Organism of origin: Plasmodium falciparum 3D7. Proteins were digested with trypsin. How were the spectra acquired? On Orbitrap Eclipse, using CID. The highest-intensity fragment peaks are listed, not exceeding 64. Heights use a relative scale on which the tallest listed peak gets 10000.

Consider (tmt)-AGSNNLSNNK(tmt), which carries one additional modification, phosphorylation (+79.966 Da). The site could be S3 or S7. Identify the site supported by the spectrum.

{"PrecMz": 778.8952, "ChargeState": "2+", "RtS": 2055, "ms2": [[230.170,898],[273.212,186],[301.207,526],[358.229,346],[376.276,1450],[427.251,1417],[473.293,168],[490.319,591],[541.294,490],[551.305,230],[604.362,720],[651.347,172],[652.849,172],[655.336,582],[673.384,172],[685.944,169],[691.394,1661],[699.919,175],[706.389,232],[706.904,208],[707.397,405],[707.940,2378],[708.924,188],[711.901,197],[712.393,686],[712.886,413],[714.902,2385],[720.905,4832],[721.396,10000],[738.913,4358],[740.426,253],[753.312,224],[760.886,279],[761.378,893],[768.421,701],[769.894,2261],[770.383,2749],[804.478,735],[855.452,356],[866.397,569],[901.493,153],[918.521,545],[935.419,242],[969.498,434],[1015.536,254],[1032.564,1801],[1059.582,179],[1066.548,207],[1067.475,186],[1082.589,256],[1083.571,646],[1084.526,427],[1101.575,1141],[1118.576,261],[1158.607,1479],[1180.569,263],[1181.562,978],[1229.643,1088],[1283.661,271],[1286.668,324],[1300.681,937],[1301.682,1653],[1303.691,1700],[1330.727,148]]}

Localized to S3: (tmt)-AGS(ph)NNLSNNK(tmt). What is seen for y4 at 691.394, y5 at 804.478 and y7 at 1032.564 fits S3 and does not fit S7.

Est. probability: 99%
Marked peaks:
230.170 whole tag
273.212 a1
301.207 b1
358.229 b2
376.276 y1
427.251 b3-98
473.293 y2-17
490.319 y2
541.294 b4-98
604.362 y3
655.336 b5-98
673.384 y4-18
691.394 y4
753.312 b5
768.421 b6-98
769.894 prec-18^2
770.383 prec-17^2
804.478 y5
855.452 b7-98
866.397 b6
901.493 y6-17
918.521 y6
935.419 b7-18
969.498 b8-98
1015.536 y7-17
1032.564 y7
1067.475 b8
1158.607 y9-98
1181.562 y8-18